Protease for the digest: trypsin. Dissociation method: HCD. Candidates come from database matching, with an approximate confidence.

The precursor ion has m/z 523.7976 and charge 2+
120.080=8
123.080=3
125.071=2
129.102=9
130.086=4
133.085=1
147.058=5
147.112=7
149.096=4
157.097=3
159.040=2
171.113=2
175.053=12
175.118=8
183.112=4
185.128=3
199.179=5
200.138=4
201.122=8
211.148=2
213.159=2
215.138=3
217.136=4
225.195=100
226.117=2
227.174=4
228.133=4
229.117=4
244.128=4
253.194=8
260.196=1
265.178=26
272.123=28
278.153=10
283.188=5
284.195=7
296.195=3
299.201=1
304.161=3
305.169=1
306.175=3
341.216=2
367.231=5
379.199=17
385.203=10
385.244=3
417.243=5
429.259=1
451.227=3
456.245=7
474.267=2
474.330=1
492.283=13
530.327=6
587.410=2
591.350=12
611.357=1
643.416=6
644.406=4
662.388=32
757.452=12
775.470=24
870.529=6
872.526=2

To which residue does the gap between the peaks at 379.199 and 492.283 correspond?
The gap equals 113.084 and corresponds to leucine or isoleucine (L/I), which has a residue mass of 113.084.

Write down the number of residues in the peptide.
Residue count: 9.

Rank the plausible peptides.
{"(+43.01)-DILAVLTMK": 0.99}

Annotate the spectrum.
y1-H2O	129.102
y1-NH3	130.086
y1	147.112
b1	159.040
a2	244.128
b2	272.123
y2	278.153
int LAV	284.195
y3	379.199
b3	385.203
int AVLT	385.244
b4	456.245
y4-H2O	474.267
y4	492.283
y5	591.350
y6	662.388
y7	775.470

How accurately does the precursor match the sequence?
A theoretical m/z of 523.7994 puts the error at -3.4 ppm.